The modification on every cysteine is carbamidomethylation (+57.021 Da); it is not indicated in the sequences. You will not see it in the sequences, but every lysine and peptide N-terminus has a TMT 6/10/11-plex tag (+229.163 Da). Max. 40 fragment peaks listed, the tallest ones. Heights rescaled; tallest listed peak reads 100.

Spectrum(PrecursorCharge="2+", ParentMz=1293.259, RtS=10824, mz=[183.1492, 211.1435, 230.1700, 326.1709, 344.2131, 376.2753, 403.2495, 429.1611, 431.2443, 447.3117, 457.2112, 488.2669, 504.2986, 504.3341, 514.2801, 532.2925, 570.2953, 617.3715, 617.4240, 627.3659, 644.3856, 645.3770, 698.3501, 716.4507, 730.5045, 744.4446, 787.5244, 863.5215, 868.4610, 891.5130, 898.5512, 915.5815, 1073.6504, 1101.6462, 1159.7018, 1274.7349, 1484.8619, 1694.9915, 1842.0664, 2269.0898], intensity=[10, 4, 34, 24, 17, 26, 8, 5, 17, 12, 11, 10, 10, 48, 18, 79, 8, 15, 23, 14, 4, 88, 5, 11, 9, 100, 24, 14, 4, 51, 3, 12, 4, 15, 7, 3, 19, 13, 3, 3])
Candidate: NSTIVFPLPIDMLQGIIGAK
P(correct): 0.99
Mods: only the fixed ones; Elemental formula: C114[13C]8H203N25[15N]2O31S; Monoisotopic mass: 2584.5068 Da; Share of listed intensity explained: 95%; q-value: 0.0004; From protein: Stomatin (STOM, P27105); Residues: 264-283; Species: Homo sapiens; Measured neutral mass: 2584.503 Da; Order not shown by the fragments: P7-L8, P9-I10, M12-L13
Interpreted peaks:
744.4446: b5
645.3770: b4
532.2925: b3
891.5130: b6
504.3341: y3
230.1700: cleaved tag
376.2753: y1
326.1709: int(PID)
787.5244: y6
617.4240: y4
1484.8619: y12
514.2801: b3-H2O
344.2131: b1
431.2443: b2
1101.6462: b8
863.5215: a6
627.3659: b4-H2O
1694.9915: y14
447.3117: y2
915.5815: y7
457.2112: int(PIDM)
716.4507: a5
183.1492: int(PL-CO)
504.2986: a3
730.5045: y5
403.2495: a2
570.2953: int(PIDML)
1159.7018: y9
698.3501: int(PIDMLQ)
211.1435: int(PL)
1073.6504: a8
898.5512: y7-NH3
1842.0664: y15
1274.7349: y10

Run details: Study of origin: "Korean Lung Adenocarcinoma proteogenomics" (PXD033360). The sample under study is from Homo sapiens. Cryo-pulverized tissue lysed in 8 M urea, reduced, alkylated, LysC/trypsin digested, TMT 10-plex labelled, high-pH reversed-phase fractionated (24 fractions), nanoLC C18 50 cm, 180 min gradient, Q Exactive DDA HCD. Recorded for this sample: material: lung tissue; clinical group: never-smoker lung adenocarcinoma without EGFR or ALK alteration; extract: tryptic peptides, high-pH reversed-phase fraction, global proteome; fraction: 6. Digestion of the proteins employed trypsin. Instrument used: Q Exactive. Fragmentation used: HCD.